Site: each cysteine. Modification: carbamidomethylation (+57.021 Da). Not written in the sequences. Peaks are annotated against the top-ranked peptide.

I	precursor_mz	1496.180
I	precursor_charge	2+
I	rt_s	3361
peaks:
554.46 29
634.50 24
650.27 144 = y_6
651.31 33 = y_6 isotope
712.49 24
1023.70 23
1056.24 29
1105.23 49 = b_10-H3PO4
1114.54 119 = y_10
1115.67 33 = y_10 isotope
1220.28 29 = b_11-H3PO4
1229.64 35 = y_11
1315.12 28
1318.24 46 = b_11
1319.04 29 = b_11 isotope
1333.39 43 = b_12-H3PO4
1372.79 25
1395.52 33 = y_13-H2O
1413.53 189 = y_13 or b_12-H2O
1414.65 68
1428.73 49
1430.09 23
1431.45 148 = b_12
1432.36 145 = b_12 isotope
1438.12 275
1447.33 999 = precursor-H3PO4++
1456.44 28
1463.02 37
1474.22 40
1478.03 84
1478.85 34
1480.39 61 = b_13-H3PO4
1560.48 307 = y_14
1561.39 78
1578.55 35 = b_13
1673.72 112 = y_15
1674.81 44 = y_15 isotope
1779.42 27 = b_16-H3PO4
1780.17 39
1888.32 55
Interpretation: KTSFDQDS(ph)DVDIFPSDFTSEPPALPR (confidence 35%); or KTS(ph)FDQDSDVDIFPSDFTSEPPALPR (confidence 35%); or KT(ph)SFDQDSDVDIFPSDFTSEPPALPR (confidence 15%)
The doubt is over which residue is modified.
Protein: DNA topoisomerase 2-beta (Top2b, Q64511) | Protein positions: 1561-1586 | Organism: Mus musculus | Precursor neutral mass: 2990.345 Da

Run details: The analysed material came from Mus musculus. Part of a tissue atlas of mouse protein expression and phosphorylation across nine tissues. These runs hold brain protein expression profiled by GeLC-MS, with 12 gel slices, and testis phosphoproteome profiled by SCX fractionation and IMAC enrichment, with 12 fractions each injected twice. Enzymatic digestion was performed using trypsin. MS/MS on LTQ Orbitrap, fragmentation by CID. MS2 resolution: low (0.5 m/z tolerance).